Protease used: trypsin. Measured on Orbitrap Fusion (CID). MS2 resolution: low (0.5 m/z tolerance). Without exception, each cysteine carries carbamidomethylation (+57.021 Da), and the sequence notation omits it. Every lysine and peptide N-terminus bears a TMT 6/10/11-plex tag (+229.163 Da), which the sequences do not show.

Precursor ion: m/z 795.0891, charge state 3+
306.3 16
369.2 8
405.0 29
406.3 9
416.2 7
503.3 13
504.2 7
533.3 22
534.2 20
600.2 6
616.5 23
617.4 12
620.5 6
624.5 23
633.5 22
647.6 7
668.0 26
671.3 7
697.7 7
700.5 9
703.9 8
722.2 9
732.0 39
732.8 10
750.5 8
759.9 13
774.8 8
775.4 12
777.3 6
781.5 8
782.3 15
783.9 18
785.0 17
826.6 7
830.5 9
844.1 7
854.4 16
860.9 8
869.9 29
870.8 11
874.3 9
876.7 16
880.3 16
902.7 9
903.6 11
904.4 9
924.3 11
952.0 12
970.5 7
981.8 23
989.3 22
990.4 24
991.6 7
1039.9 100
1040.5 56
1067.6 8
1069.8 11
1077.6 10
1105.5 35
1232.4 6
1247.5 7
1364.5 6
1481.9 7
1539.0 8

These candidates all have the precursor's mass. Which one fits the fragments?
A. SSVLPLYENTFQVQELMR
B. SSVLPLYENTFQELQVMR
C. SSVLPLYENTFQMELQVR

Option B.

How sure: 0.99
Annotation:
y2	306.3
y4	533.3
y6	775.4
y7	903.6
y10²⁺	633.5
y11²⁺	697.7
b3	503.3
b4	616.5
b6	826.6
b9	1232.4
b13²⁺	869.9
b16²⁺	1039.9
b17²⁺	1105.5
y10-H2O²⁺	624.5
b11-H2O²⁺	732.0
y16²⁺ or b15²⁺	990.4
b4 isotope	617.4